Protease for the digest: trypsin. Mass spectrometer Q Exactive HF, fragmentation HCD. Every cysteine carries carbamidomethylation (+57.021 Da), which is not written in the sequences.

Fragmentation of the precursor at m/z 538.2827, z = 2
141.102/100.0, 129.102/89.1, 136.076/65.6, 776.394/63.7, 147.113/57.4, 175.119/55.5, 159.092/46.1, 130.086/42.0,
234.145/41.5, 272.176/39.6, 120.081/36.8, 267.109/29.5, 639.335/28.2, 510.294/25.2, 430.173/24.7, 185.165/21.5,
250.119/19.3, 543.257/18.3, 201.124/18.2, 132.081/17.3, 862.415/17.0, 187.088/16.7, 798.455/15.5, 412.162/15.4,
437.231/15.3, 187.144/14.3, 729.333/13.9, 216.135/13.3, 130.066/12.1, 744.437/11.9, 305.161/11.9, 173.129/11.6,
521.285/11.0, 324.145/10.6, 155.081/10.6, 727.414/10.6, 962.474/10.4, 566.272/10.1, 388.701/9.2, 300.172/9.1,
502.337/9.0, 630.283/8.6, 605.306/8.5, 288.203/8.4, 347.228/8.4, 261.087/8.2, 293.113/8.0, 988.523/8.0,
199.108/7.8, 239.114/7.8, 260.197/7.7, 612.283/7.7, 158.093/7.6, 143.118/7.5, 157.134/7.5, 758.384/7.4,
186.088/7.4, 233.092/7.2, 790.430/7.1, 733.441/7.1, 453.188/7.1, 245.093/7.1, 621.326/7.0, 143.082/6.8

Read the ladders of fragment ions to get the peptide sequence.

The precursor m/z of 538.2827 at charge 2+ translates to a neutral mass of 1074.551 Da.

From a start of water plus a proton (19.018), the y ions read from the C-terminal end:
y1 147.113: +128.095 = K
y2 234.145: +87.032 = S
y3 347.228: +113.083 = L/I
y4 510.294: +163.066 = Y
y5 639.335: +129.041 = E
y6 776.394: +137.059 = H
y7 962.474: +186.080 = W
MH+ exceeds the last y ion by 113.08, corresponding to L/I

b series from the N-terminal end, starting value H+ (1.007):
b2 300.172: +299.165 = a gap that could be L/I + W
b3 437.231: +137.059 = H
b4 566.272: +129.041 = E
b5 729.333: +163.061 = Y
How far from the last b ion to MH+ minus water? 328.21 = an unresolved gap

Spectrum assigned to LWHEYLSK (calc. 1074.550 Da). The masses do not tell L from I, so that choice is not read from the ladders.

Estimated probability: 99%
Peak identities: {"y_1-H2O": 129.102, "y_1-NH3": 130.086, "imm(Y)": 136.076, "y_1": 147.113, "imm(W)": 159.092, "internal LS-CO": 173.129, "internal LS": 201.124, "y_2-H2O": 216.135, "y_2": 234.145, "internal HE-CO": 239.114, "internal HE": 267.109, "a_2": 272.176, "internal EY": 293.113, "b_2": 300.172, "internal WH": 324.145, "y_3": 347.228, "y_6^2": 388.701, "internal HEY-H2O": 412.162, "internal HEY": 430.173, "b_3": 437.231, "internal WHE": 453.188, "y_4": 510.294, "internal HEYL": 543.257, "b_4": 566.272, "y_5-H2O": 621.326, "y_5": 639.335, "b_5": 729.333, "y_6-H2O": 758.384, "y_6": 776.394, "y_7": 962.474}